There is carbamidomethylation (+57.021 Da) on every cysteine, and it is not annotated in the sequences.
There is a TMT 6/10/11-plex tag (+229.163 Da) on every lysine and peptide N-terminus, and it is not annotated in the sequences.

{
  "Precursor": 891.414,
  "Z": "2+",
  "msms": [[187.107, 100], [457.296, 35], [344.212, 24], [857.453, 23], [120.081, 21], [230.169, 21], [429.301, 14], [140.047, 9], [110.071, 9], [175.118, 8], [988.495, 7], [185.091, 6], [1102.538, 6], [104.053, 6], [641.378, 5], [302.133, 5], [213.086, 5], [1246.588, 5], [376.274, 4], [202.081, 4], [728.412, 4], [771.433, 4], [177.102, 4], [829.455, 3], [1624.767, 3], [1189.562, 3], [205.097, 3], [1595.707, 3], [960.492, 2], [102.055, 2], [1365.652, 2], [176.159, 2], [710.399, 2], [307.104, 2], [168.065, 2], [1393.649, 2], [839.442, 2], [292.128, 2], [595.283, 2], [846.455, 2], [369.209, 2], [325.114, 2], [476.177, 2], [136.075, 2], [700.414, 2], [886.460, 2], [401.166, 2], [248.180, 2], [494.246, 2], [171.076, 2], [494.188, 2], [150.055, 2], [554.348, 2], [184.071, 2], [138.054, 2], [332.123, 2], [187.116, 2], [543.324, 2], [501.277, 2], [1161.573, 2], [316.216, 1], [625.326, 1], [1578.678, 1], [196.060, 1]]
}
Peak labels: 102.055 (E immonium), 104.053 (M immonium), 120.081 (F immonium), 177.102 (int. GF-28), 184.071 (int. NS-18), 185.091 (int. PS), 187.107 (y2), 202.081 (int. NS), 205.097 (int. GF), 213.086 (int. DP), 230.169 (whole tag), 292.128 (int. SGF), 302.133 (y3), 316.216 (a1), 344.212 (b1), 401.166 (int. PSSE), 429.301 (a2), 457.296 (b2), 554.348 (b3), 641.378 (b4), 700.414 (a5), 710.399 (b5-18), 728.412 (b5), 829.455 (a6), 839.442 (b6-18), 857.453 (b6), 960.492 (a7), 988.495 (b7), 1102.538 (b8), 1161.573 (a9), 1189.562 (b9), 1246.588 (b10), 1393.649 (b11), 1578.678 (b13-17), 1595.707 (b13)
Assignment: NIPSSEMNSGFSDPA - secure, 99%
Modified residues: only the fixed ones
Elemental formula: C72[13C]4H117N18[15N]O28S
Matched intensity: 81%
Cleavages seen: 13 of 14
From protein: Uncharacterized protein (NEMVEDRAFT_v1g247777, A7SWB8)
Organism: Nematostella vectensis
Measured neutral mass: 1780.813 Da
Order taken from the database: P14-A15

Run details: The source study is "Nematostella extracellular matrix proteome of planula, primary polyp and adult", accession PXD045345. Sample organism: Nematostella vectensis. Sample conditions: material: decellularized mesoglea (extracellular matrix). Proteins were cut into peptides with trypsin. Instrument for these spectra: Q Exactive.